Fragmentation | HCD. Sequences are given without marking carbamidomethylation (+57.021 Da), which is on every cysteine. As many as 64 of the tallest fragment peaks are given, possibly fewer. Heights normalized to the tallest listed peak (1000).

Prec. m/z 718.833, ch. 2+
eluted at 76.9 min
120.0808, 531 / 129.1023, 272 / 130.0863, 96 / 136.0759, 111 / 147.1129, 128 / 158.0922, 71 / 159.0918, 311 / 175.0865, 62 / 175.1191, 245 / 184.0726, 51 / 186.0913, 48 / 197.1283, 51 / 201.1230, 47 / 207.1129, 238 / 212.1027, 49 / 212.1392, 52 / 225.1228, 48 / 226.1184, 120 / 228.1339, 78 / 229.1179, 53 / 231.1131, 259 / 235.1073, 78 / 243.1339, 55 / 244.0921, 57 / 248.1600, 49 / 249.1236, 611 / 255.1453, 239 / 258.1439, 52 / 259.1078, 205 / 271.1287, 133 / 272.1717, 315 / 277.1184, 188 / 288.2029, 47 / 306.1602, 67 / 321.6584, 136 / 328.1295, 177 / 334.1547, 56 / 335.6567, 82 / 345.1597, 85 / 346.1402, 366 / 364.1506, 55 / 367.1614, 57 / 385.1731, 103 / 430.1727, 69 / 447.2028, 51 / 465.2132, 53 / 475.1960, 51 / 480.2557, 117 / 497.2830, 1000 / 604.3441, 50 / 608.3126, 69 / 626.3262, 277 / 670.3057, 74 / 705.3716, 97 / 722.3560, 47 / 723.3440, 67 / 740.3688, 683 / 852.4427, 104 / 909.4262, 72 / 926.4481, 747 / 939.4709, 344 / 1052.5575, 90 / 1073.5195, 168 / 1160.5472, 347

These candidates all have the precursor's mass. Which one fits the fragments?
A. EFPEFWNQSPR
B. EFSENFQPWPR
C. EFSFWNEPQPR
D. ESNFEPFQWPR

C = EFSFWNEPQPR. A count of matched b and y ions gives 4 for A, 6 for B, 10 for C and 2 for D.

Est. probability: 0.99
Fragment assignments:
120.08 → Imm-F
158.09 → y_1-NH3
159.09 → Imm-W
175.12 → y_1
207.11 → internal FS-CO
226.12 → internal PQ
235.11 → internal FS
244.09 → internal NE
249.12 → a_2
255.15 → y_2-NH3
259.11 → b_2-H2O
272.17 → y_2
277.12 → b_2
306.16 → internal FW-CO
334.15 → internal FW
346.14 → b_3-H2O
364.15 → b_3
430.17 → internal WNE
480.26 → y_4-NH3
497.28 → y_4
608.31 → y_5-H2O
626.33 → y_5
722.36 → y_6-H2O
723.34 → y_6-NH3
740.37 → y_6
909.43 → y_7-NH3
926.45 → y_7
1073.52 → y_8
1160.55 → y_9